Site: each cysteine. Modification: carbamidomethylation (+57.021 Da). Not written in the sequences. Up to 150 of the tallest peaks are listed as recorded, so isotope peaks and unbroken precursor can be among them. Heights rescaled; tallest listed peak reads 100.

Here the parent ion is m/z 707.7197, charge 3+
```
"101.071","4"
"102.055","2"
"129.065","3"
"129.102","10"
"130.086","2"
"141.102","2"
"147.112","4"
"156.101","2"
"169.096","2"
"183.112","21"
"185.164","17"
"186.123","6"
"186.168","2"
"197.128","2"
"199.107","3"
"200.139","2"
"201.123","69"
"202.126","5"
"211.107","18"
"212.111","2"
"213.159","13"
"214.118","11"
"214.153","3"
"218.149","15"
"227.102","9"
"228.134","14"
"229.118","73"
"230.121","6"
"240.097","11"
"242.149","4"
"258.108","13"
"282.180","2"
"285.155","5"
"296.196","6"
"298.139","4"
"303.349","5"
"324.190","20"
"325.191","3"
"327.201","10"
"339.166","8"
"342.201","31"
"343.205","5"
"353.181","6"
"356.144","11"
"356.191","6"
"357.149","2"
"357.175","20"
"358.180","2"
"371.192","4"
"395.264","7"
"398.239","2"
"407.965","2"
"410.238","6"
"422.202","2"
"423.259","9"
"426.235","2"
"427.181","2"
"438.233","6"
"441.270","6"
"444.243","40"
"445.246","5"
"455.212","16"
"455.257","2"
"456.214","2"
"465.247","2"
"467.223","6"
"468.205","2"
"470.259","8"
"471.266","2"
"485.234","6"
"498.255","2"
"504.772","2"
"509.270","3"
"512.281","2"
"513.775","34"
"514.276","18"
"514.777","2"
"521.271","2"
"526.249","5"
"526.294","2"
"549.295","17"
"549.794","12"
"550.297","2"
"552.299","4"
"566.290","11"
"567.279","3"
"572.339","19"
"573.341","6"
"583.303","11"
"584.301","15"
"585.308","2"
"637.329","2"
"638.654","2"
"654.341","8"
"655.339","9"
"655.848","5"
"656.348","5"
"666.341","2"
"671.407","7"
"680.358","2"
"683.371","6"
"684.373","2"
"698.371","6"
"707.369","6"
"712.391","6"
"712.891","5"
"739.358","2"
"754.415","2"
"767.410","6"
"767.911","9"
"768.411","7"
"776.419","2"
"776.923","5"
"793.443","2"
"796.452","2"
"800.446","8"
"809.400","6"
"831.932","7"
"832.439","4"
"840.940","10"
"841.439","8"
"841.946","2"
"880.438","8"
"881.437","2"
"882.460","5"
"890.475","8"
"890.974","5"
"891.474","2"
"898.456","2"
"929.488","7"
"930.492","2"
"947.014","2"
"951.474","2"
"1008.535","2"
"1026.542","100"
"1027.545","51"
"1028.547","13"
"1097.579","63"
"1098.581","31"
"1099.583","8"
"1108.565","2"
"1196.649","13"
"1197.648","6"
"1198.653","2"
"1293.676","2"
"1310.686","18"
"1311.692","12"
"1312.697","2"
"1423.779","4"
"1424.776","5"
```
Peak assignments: 101.071 -> Imm-Q | 102.055 -> a1 | 129.102 -> y1-H2O | 130.086 -> y1-NH3 | 141.102 -> AP-CO internal | 147.112 -> y1 | 169.096 -> AP internal | 185.164 -> VI-CO internal | 186.123 -> NV-CO internal | 186.168 -> VI-CO internal iso1 | 199.107 -> PE-CO internal | 200.139 -> y2-H2O | 201.123 -> a2 | 202.126 -> a2 iso1 | 211.107 -> b2-H2O | 212.111 -> b2-H2O iso1 | 213.159 -> VI internal | 214.118 -> NV internal | 214.153 -> QL-CO internal | 218.149 -> y2 | 227.102 -> PE internal | 228.134 -> LN internal | 229.118 -> b2 | 230.121 -> b2 iso1 | 240.097 -> EQ-H2O internal | 242.149 -> QL internal | 258.108 -> EQ internal | 285.155 -> NVA internal | 298.139 -> APE internal | 324.190 -> b3-H2O | 325.191 -> b3-H2O iso1 | 327.201 -> y6-H2O++ | 339.166 -> VEQ-H2O internal | 342.201 -> b3 | 343.205 -> b3 iso1 | 353.181 -> EQL-H2O internal | 356.144 -> PEE internal | 356.191 -> QLN internal | 357.149 -> PEE internal iso1 | 357.175 -> VEQ internal | 358.180 -> VEQ internal iso1 | 371.192 -> EQL internal | 398.239 -> LNVA internal | 423.259 -> b4-H2O | 426.235 -> y4-H2O | 427.181 -> APEE internal | 441.270 -> b4 | 444.243 -> y4 | 445.246 -> y4 iso1 | 455.212 -> PEEV internal | 455.257 -> QLNV internal | 456.214 -> PEEV internal iso1 | 465.247 -> y8++ | 470.259 -> IVEQ internal | 471.266 -> IVEQ internal iso1 | 485.234 -> EQLN internal | 504.772 -> y9-H2O++ | 513.775 -> y9++ | 514.276 -> y9++ iso1 | 514.777 -> y9++ iso2 | 549.295 -> y10++ | 549.794 -> y10++ iso1 | 550.297 -> y10++ iso2 | 552.299 -> b5-H2O | 572.339 -> y5 | 573.341 -> y5 iso1 | 583.303 -> PEEVK internal | 671.407 -> y6 | 680.358 -> b6-H2O | 698.371 -> b6 | 712.391 -> y13++ | 712.891 -> y13++ iso1 | 767.410 -> y14-H2O++ | 767.911 -> y14-NH3++ | 768.411 -> y14-NH3++ iso1 | 776.419 -> y14++ | 776.923 -> y14++ iso1 | 793.443 -> b7-H2O | 800.446 -> y7 | 831.932 -> y15-H2O++ | 832.439 -> y15-H2O++ iso1 | 840.940 -> y15++ | 841.439 -> y15++ iso1 | 841.946 -> y15++ iso2 | 890.475 -> y16++ | 890.974 -> y16++ iso1 | 891.474 -> y16++ iso2 | 929.488 -> y8 | 930.492 -> y8 iso1 | 947.014 -> y17++ | 1008.535 -> y9-H2O | 1026.542 -> y9 | 1027.545 -> y9 iso1 | 1028.547 -> y9 iso2 | 1097.579 -> y10 | 1098.581 -> y10 iso1 | 1099.583 -> y10 iso2 | 1196.649 -> y11 | 1197.648 -> y11 iso1 | 1198.653 -> y11 iso2 | 1310.686 -> y12 | 1311.692 -> y12 iso1 | 1312.697 -> y12 iso2 | 1423.779 -> y13 | 1424.776 -> y13 iso1
Proposed peptide: EVIVEQLNVAPEEVKPEAK
Match confidence: almost certain
Competing matches: none in contention
Modifications: none
Elemental formula: C94H157N23O32
Theoretical neutral mass: 2120.1365 Da
Precursor error: +0.4 ppm
Intensity explained: 85%
Bonds covered: 16 of 18
Protein match: Acyl carrier protein (acpP, B9L7V8)
Residues: 9-27
Measured neutral mass: 2120.137 Da

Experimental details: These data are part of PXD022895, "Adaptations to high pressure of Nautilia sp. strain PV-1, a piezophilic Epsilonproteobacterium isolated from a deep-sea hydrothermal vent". organism=Nautilia sp. PV-1. Sample details: strain: PV-1; material: cells; genome: NZ_CP026530. Digestion was done with trypsin. MS instrument: Q Exactive HF.